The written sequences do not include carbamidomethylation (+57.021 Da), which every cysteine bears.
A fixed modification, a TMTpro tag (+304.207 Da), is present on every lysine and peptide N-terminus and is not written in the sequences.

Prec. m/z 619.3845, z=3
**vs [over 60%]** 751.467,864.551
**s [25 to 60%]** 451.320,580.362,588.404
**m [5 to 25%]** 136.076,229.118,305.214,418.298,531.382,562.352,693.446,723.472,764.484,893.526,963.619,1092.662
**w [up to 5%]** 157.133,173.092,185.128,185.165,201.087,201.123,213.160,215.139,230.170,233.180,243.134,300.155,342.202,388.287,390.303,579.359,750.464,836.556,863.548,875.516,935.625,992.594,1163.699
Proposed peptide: IIGYLVEALEK (confidence 0.99)
Theoretical neutral mass: 1855.1316 Da
Explained intensity: 97%
Bonds covered: 10 of 10
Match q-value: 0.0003
Peaks accounted for:
136.076 imm(Y)
157.133 int AL-CO
173.092 int EA-CO
185.128 int AL
185.165 int LV-CO
201.087 int EA
201.123 int VE-CO
213.160 int LV
215.139 int LE-CO
229.118 int VE
243.134 int LE
300.155 int VEA
305.214 whole tag
342.202 int LVE
390.303 a1
418.298 b1
451.320 y1
531.382 b2
562.352 y2-H2O
580.362 y2
588.404 b3
693.446 y3
723.472 a4
751.467 b4
764.484 y4
836.556 a5
864.551 b5
875.516 y5-H2O
893.526 y5
935.625 a6
963.619 b6
992.594 y6
1092.662 b7
1163.699 b8

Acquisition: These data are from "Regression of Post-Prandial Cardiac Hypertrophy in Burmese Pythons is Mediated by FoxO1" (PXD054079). Species of origin: Python bivittatus. Recorded for this sample: material: heart ventricle tissue; mixed: pooled feeding timepoints (TMT multiplex). Digestion was done with trypsin. The instrument was Q Exactive HF-X. Processing: isotope clusters collapsed and converted to charge 1; other peaks left as measured.